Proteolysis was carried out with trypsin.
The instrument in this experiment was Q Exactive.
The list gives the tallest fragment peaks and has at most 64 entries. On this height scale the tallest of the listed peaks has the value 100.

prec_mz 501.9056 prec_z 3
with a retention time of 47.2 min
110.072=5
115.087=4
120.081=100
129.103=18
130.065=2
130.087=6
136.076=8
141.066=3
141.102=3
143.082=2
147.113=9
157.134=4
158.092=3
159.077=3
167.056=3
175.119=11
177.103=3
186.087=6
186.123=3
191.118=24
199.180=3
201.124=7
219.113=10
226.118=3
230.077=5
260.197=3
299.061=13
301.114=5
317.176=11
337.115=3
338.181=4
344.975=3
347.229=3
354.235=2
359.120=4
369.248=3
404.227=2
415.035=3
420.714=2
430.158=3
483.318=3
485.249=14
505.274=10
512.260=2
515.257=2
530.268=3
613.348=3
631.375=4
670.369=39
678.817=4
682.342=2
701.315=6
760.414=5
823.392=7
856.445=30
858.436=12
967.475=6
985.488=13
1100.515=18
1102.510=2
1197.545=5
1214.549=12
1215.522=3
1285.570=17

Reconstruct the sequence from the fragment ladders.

For precursor m/z 501.9056 and charge 3+: neutral mass 1502.695 Da.

y fragments, read from the C-terminus, starting with one water and one proton (19.018):
y1 175.119: +156.101 = R
y2 338.181: +163.062 = Y
y3 485.249: +147.068 = F
y4 613.348: +128.099 = K
y5 670.369: +57.021 = G
y6 856.445: +186.076 = W
y7 985.488: +129.043 = E
y8 1100.515: +115.027 = D
y9 1214.549: +114.034 = N
What remains between the final y ion and the whole peptide (MH+)? 289.15 = an unresolved gap

These singly charged ions give only part of the sequence: (289.15 Da)NDEWGKFYR.

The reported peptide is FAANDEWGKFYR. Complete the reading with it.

289.15 Da is FAA, whose residues add up to 289.143.
Its calculated mass is 1502.694 Da, and the precursor gives 1502.695.

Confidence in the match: 0.99
Peak labels:
internal AA-CO	115.087
imm(F)	120.081
imm(Y)	136.076
internal AA	143.082
y1-NH3	158.092
y1	175.119
internal AN	186.087
internal GK	186.123
a2	191.118
b2	219.113
internal ND	230.077
internal AND	301.114
y2	338.181
internal NDE	359.120
internal ANDE	430.158
y3	485.249
y4	613.348
y5	670.369
y11 2+	678.817
y6	856.445
y7-H2O	967.475
y7	985.488
y8	1100.515
y9-NH3	1197.545
y9	1214.549
Likely co-fragmented peptide: KWQSLVEANVTVK (3+), giving y1 147.113, y3 347.229, b4 530.268, y6 631.375, y7 760.414